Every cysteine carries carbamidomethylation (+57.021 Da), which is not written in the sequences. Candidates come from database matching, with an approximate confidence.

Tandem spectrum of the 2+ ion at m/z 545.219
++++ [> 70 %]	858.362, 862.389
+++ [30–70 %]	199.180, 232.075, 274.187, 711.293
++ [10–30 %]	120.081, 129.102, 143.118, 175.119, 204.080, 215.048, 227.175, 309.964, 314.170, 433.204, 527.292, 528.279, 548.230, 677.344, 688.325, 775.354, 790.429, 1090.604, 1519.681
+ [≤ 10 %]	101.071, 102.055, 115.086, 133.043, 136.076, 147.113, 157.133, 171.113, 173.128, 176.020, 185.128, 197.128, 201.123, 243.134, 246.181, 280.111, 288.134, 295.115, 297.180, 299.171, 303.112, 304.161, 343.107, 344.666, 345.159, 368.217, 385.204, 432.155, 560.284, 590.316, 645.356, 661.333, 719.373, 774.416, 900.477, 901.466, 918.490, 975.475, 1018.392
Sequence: ACFYDEER - almost certain
Formula: C46H64N12O17S
Monoisotopic mass: 1088.4233 Da
Intensity explained: 36%
Bonds covered: 7 of 7
Observed mass: 1088.423 Da
Peptide ends: one end was not made by the enzyme
Order taken from the database: none
Annotation: 102.06 (immonium E), 120.08 (immonium F), 133.04 (immonium C(cam)), 136.08 (immonium Y), 175.12 (y1), 204.08 (a2), 232.08 (b2), 304.16 (y2), 433.20 (y3), 548.23 (y4), 711.29 (y5), 858.36 (y6), 1018.39 (y7)

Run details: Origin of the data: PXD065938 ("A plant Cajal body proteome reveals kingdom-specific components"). The sample analysed here came from Nicotiana benthamiana. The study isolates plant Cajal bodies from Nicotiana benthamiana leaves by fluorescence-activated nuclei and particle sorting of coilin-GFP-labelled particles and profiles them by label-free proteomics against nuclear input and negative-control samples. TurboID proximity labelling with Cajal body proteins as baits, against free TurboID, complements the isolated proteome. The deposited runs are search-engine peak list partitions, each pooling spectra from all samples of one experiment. The sample: material: leaf nuclear fractions and isolated Cajal bodies; extract: fluorescence-activated sorted nuclei and particles, crosslink reversed; method: label-free, Orbitrap Exploris 480, top20 HCD; pooled peak list. Proteins were cut into peptides with trypsin. Note that fragments of known charge are reported as if singly charged.